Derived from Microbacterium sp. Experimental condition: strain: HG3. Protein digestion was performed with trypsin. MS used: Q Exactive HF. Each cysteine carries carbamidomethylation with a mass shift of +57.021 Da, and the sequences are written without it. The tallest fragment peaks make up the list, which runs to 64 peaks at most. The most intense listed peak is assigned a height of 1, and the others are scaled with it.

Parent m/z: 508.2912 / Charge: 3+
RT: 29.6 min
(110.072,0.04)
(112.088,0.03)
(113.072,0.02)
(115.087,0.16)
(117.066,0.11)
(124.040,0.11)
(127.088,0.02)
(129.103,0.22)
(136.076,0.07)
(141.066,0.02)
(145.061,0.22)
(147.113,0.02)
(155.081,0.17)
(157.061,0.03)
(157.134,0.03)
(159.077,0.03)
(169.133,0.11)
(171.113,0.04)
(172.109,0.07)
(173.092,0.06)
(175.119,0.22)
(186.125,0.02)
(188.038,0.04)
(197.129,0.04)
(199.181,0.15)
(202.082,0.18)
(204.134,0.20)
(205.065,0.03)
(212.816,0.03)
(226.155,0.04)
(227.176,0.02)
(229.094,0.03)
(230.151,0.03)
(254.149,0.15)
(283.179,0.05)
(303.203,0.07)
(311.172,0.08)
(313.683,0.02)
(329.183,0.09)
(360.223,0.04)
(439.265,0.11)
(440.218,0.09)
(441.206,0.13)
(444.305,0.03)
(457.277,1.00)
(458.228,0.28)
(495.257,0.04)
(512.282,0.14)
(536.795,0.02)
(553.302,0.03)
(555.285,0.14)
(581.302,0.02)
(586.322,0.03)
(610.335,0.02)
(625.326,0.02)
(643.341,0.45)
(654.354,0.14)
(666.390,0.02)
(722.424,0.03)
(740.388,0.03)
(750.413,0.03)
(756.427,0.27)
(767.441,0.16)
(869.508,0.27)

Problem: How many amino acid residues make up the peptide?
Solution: Number of residues: 15.

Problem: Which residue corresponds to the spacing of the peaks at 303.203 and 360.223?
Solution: Gap 57.020: glycine (G), residue mass 57.021.

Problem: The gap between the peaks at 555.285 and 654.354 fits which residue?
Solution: Here the gap is 99.069, a match for valine (V) with its residue mass of 99.068.

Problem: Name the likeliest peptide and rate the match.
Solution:
1. TKNNPVLIGEPGVGK	almost certain

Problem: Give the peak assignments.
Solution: {"127.088": "int PG-CO", "129.103": "y1-H2O", "147.113": "y1", "155.081": "int PG", "169.133": "int PV-CO", "171.113": "int IG", "186.125": "y2-H2O", "197.129": "int PV", "199.181": "int LI-CO", "204.134": "y2", "227.176": "int LI", "229.094": "int NN", "230.151": "b2", "254.149": "int PGV", "303.203": "y3", "311.172": "int NPV", "360.223": "y4", "440.218": "b4-H2O", "441.206": "b4-NH3", "457.277": "y5", "458.228": "b4", "555.285": "b5", "586.322": "y6", "625.326": "y7-H2O", "643.341": "y7", "654.354": "b6", "750.413": "b7-NH3", "756.427": "y8", "767.441": "b7", "869.508": "y9"}

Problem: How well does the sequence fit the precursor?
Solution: The m/z should be 508.2911 in theory, so the error is +0.2 ppm.